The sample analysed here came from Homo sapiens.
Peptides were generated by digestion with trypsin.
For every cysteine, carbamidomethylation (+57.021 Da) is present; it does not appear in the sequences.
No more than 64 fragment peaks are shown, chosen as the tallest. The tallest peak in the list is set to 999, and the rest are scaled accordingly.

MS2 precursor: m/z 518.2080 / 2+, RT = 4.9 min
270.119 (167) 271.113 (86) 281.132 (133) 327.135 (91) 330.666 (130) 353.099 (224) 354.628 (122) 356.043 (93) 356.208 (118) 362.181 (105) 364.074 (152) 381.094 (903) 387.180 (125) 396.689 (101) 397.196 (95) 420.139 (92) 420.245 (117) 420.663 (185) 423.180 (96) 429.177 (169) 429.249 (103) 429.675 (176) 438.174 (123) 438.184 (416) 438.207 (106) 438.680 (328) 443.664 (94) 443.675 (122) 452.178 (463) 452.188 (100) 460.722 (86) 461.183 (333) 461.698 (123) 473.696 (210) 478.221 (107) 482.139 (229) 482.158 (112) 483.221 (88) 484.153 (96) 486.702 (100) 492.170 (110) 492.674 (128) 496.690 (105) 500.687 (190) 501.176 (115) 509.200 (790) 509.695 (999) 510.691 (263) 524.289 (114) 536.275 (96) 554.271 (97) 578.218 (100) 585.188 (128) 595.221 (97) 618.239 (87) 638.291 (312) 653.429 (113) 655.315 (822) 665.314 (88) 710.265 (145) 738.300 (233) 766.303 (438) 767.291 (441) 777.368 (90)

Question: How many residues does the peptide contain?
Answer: Residues: 8.

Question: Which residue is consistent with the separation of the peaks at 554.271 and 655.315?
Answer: The distance between the peaks is 101.044, which fits the residue mass of threonine (T), 101.048.

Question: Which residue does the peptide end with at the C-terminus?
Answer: N, that is, asparagine.

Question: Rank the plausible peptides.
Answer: Y(ph)HTINGHN 99%

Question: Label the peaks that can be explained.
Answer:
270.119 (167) [y2+] 271.113 (86) [?] 281.132 (133) [?] 327.135 (91) [y3+] 330.666 (130) [?] 353.099 (224) [a2+] 354.628 (122) [?] 356.043 (93) [?] 356.208 (118) [?] 362.181 (105) [?] 364.074 (152) [?] 381.094 (903) [b2+] 387.180 (125) [?] 396.689 (101) [y7++] 397.196 (95) [?] 420.139 (92) [?] 420.245 (117) [?] 420.663 (185) [?] 423.180 (96) [?] 429.177 (169) [?] 429.249 (103) [?] 429.675 (176) [?] 438.174 (123) [?] 438.184 (416) [?] 438.207 (106) [?] 438.680 (328) [?] 443.664 (94) [b7-NH3++] 443.675 (122) [?] 452.178 (463) [b7++] 452.188 (100) [?] 460.722 (86) [?] 461.183 (333) [?] 461.698 (123) [?] 473.696 (210) [?] 478.221 (107) [?] 482.139 (229) [b3+] 482.158 (112) [?] 483.221 (88) [?] 484.153 (96) [?] 486.702 (100) [?] 492.170 (110) [?] 492.674 (128) [?] 496.690 (105) [?] 500.687 (190) [?] 501.176 (115) [?] 509.200 (790) [precursor-H2O++] 509.695 (999) [precursor-NH3++] 510.691 (263) [?] 524.289 (114) [?] 536.275 (96) [?] 554.271 (97) [y5+] 578.218 (100) [?] 585.188 (128) [?] 595.221 (97) [b4+] 618.239 (87) [?] 638.291 (312) [y6-NH3+] 653.429 (113) [?] 655.315 (822) [y6+] 665.314 (88) [?] 710.265 (145) [?] 738.300 (233) [a6+] 766.303 (438) [b6+] 767.291 (441) [?] 777.368 (90) [?]

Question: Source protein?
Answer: Heterogeneous nuclear ribonucleoproteins A2/B1 (HNRNPA2B1, P22626), residues 174 to 181; number of other genes with the same peptide: 1.